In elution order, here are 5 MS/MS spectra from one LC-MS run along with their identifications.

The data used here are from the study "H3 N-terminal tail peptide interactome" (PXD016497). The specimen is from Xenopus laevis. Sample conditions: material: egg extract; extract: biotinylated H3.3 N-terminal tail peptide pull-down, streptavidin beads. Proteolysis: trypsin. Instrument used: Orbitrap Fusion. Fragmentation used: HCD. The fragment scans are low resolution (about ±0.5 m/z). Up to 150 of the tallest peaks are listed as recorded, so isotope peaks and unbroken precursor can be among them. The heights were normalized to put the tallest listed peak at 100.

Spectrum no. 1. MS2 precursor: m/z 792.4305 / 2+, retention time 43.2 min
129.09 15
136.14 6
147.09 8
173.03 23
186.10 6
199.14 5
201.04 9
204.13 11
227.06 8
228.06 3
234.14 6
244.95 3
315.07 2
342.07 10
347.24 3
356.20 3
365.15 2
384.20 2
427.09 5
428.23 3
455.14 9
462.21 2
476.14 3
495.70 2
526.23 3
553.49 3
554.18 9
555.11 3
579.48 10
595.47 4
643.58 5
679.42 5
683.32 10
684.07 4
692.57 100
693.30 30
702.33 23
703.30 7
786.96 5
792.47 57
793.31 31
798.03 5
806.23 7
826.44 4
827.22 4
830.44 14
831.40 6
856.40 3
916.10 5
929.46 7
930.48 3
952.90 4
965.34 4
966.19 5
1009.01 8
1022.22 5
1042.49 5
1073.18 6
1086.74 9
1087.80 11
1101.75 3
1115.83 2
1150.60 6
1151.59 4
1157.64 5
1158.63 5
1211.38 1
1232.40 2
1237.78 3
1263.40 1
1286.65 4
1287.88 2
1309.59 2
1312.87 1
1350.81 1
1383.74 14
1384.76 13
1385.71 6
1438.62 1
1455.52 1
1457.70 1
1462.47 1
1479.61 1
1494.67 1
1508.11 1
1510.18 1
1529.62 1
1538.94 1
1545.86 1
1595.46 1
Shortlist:
- TVPEDLVKPEELSK (confidence 0.99)
Fragment matches:
129.09: y(1)-H2O+
147.09: y(1)+
173.03: a(2)+
201.04: b(2)+
234.14: y(2)+
347.24: y(3)+
427.09: b(4)+
476.14: y(4)+
579.48: y(10)++
683.32: y(12)-H2O++
692.57: y(12)++
702.33: y(6)+
703.30: y(6)+ isotope
830.44: y(7)+
831.40: y(7)+ isotope
929.46: y(8)+
930.48: y(8)+ isotope
1042.49: y(9)+
1157.64: y(10)+
1286.65: y(11)+
1383.74: y(12)+
1384.76: y(12)+ isotope

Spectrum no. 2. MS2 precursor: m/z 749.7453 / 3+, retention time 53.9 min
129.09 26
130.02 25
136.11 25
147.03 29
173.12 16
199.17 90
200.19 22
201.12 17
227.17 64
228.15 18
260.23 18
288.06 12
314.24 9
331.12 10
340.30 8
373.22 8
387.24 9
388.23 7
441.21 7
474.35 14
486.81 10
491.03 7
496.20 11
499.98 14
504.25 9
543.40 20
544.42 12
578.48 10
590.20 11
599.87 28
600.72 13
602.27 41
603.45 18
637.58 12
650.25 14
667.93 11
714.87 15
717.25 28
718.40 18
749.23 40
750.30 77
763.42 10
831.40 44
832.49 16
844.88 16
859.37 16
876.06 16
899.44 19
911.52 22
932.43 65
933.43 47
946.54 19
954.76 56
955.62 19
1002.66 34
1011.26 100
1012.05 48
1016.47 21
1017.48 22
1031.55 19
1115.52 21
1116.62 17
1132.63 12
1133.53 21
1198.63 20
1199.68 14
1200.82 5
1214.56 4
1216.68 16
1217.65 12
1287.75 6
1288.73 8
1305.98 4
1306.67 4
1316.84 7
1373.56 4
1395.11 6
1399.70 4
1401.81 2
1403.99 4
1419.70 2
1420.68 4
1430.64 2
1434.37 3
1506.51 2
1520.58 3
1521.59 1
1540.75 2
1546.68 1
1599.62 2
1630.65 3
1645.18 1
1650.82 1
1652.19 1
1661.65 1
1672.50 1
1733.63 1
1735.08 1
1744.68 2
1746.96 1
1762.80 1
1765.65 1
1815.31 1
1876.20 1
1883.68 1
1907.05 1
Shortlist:
- ILLSSGRDSSVTVTNDGATILK (confidence 0.99)
Fragment matches:
129.09: y(1)-H2O+
147.03: y(1)+
199.17: a(2)+
227.17: b(2)+
260.23: y(2)+
340.30: b(3)+
373.22: y(3)+
474.35: y(4)+
496.20: b(5)-H2O+
599.87: b(12)-H2O++
602.27: y(6)+
603.45: y(6)+ isotope
717.25: y(7)+
831.40: y(8)+
832.49: y(8)+ isotope
932.43: y(9)+
933.43: y(9)+ isotope
954.76: y(19)++
1011.26: y(20)++
1016.47: b(10)+
1031.55: y(10)+
1115.52: b(11)+
1116.62: b(11)+ isotope
1132.63: y(11)+
1214.56: y(12)-NH3+
1216.68: b(12)+
1217.65: b(12)+ isotope
1399.70: b(14)-NH3+
1520.58: y(15)+
1521.59: y(15)+ isotope

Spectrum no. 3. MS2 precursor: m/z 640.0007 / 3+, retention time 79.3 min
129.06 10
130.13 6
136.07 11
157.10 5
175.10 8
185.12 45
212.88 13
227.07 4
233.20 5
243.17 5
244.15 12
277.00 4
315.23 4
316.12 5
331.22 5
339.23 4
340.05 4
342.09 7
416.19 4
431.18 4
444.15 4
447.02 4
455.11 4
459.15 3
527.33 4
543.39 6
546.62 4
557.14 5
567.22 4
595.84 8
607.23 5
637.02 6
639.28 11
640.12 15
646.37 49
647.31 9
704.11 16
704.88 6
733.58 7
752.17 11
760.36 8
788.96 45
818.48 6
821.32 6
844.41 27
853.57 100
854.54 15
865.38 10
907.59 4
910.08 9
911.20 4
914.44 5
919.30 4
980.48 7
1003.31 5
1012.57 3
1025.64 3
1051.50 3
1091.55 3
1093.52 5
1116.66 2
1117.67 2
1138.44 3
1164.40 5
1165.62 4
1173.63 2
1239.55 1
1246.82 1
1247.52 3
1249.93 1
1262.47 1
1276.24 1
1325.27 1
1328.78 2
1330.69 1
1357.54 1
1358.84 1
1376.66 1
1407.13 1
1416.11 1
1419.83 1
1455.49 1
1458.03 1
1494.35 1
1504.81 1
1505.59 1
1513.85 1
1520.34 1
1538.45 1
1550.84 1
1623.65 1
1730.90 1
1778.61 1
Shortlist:
- VIEGLDTGLLGMCVGERR (confidence 0.99)
Fragment matches:
175.10: y(1)+
185.12: a(2)+
212.88: b(2)+
331.22: y(2)+
342.09: b(3)+
567.22: y(10)++
595.84: y(11)++
646.37: y(12)++
704.11: y(13)++
760.36: y(14)++
788.96: y(15)++
844.41: y(16)-H2O++
853.57: y(16)++
910.08: y(17)++

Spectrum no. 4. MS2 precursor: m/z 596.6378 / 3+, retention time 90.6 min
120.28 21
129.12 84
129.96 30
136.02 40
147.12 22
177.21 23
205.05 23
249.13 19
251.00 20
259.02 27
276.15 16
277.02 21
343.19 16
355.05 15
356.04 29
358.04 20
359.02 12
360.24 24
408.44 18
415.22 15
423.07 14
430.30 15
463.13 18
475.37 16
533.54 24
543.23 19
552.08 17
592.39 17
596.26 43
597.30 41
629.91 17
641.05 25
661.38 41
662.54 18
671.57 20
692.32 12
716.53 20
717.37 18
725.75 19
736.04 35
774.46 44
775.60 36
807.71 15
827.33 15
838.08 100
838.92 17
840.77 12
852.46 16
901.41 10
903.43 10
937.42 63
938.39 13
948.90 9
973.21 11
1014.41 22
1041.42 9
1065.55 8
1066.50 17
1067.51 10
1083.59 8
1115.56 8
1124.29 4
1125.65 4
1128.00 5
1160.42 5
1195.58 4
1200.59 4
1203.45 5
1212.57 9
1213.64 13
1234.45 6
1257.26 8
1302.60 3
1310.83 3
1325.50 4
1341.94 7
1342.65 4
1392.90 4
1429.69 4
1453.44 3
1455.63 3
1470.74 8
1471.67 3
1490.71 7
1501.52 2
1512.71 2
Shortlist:
- LGFEEFKYLWDNVK (confidence 0.99)
Fragment matches:
129.12: y(1)-H2O+
136.02: immonium Y
147.12: y(1)+
343.19: y(3)-NH3+
356.04: y(8)+++
360.24: y(3)+
475.37: y(4)+
533.54: y(8)++
661.38: y(5)+
662.54: y(5)+ isotope
671.57: y(10)++
736.04: y(11)++
774.46: y(6)+
838.08: y(13)++
937.42: y(7)+
938.39: y(7)+ isotope
1014.41: b(8)+
1065.55: y(8)+
1195.58: y(9)-NH3+
1212.57: y(9)+
1470.74: y(11)+
1471.67: y(11)+ isotope

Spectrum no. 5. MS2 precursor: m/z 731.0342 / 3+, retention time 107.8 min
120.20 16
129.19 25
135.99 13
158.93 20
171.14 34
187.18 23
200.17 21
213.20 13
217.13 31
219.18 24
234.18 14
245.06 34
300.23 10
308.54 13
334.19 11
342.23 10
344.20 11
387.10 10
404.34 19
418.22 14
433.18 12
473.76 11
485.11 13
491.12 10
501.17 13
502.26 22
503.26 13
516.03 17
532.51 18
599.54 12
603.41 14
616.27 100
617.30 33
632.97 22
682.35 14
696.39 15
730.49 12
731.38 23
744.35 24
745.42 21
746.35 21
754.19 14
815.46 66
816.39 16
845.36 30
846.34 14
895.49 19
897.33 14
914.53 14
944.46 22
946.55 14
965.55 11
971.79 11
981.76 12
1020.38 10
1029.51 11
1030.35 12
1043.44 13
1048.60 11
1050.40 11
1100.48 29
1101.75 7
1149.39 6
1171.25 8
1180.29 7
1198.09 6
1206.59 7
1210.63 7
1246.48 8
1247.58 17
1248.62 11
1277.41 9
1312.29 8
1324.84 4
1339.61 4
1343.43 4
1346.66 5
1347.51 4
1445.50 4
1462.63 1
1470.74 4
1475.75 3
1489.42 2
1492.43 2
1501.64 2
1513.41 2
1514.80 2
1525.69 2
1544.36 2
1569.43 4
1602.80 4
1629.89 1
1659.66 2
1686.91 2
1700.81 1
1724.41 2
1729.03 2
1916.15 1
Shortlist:
- MLVGMVDVVFADVAQPDQTR (confidence 0.99)
Fragment matches:
120.20: immonium F
217.13: a(2)+
245.06: b(2)+
308.54: y(5)++
344.20: b(3)+
387.10: y(3)-NH3+
404.34: y(3)+
501.17: y(4)-H2O+
502.26: y(4)-NH3+
616.27: y(5)+
617.30: y(5)+ isotope
744.35: y(6)+
815.46: y(7)+
816.39: y(7)+ isotope
845.36: b(8)+
846.34: b(8)+ isotope
897.33: y(8)-NH3+
914.53: y(8)+
944.46: b(9)+
1029.51: y(9)+
1030.35: y(19)++
1100.48: y(10)+
1247.58: y(11)+
1248.62: y(11)+ isotope
1346.66: y(12)+
1347.51: y(12)+ isotope